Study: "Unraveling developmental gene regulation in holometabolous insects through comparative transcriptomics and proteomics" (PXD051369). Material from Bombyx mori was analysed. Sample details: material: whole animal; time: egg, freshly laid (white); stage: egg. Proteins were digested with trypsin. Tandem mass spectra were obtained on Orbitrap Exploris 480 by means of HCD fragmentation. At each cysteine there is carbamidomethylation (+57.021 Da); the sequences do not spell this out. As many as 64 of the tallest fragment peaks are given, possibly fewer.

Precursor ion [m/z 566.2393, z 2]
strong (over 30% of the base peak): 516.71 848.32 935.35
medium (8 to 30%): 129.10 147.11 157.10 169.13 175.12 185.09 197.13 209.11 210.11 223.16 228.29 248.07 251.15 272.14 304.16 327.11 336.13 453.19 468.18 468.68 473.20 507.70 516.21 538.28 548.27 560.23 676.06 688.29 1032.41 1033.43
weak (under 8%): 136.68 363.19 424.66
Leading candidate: VPSCQ[Deamidated]SHCR [0.60] or VPSCQSHCR[Deamidated] [0.05]
Precursor neutral mass: 1130.464 Da
Identified fragments, assuming the first: 157.10 (internal PS-28), 169.13 (a2), 175.12 (y1), 185.09 (internal PS), 197.13 (b2), 248.07 (internal SC), 336.13 (y5-17^2), 424.66 (y6^2), 468.18 (y7^2), 507.70 (y8-18^2), 516.71 (y8^2), 688.29 (y5), 848.32 (y6), 935.35 (y7), 1032.41 (y8)